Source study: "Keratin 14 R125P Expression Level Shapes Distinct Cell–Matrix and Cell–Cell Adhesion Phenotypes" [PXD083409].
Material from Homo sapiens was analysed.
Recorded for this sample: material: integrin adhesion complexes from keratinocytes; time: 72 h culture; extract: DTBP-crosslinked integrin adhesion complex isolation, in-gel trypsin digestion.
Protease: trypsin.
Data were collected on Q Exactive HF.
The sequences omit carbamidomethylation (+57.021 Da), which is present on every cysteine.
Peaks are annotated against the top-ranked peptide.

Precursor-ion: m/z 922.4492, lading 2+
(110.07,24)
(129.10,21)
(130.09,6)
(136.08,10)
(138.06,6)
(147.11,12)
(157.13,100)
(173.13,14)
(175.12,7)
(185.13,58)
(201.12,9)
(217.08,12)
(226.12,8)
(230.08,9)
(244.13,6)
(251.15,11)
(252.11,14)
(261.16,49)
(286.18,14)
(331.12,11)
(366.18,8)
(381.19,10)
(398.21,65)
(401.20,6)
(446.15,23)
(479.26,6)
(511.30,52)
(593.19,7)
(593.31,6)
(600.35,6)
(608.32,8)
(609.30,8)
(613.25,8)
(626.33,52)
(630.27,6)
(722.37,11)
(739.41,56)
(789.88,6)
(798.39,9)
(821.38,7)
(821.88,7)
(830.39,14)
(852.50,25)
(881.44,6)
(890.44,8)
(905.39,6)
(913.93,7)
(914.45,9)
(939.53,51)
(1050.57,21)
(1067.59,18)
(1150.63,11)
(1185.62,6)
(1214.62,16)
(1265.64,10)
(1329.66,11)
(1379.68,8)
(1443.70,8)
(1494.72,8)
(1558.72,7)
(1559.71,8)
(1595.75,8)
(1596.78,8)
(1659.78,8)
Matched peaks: 147.11 [y(1)] | 261.16 [y(2)] | 398.21 [y(3)] | 511.30 [y(4)] | 626.33 [y(5)] | 739.41 [y(6)] | 852.50 [y(7)] | 939.53 [y(8)] | 1067.59 [y(9)] | 1214.62 [y(10)] | 1329.66 [y(11)] | 1443.70 [y(12)] | 1558.72 [y(13)] | 830.39 [y(14)++] | 185.13 [b(2)] | 286.18 [b(3)] | 401.20 [b(4)] | 630.27 [b(6)] | 129.10 [y(1)-H2O] | 130.09 [y(1)-NH3] | 244.13 [y(2)-NH3] | 381.19 [y(3)-NH3] | 608.32 [y(5)-H2O] | 609.30 [y(5)-NH3] | 1050.57 [y(9)-NH3] | 1150.63 [y(10)-CH4SO] | 1494.72 [y(13)-CH4SO] | 798.39 [y(14)-CH4SO++] | 821.38 [y(14)-H2O++] | 613.25 [b(6)-NH3] | 157.13 [a(2)] | 913.93 [prec-NH3++] | 173.13 [internal SI-CO] | 201.12 [internal SI] | 217.08 [internal TD] | 230.08 [internal DN] | 251.15 [internal LH] | 252.11 [internal HN] | 331.12 [internal TDN] | 366.18 [internal DLH] | 446.15 [internal TDND] | 479.26 [internal LDLH] | 110.07 [imm H] | 821.88 [y(14)-H2O++ M+1]
Top hit: AITDNDM[Oxidation]QSILDLHNK, probability 99%
Precursor mass error: +3.1 ppm | Explained intensity: 85% | Bonds covered: 14 of 15 | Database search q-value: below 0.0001 | Protein match: Cysteine-rich secretory protein LCCL domain-containing 1 (CRISPLD1, Q9H336) | Position in protein: 56-71 | Observed mass: 1842.884 Da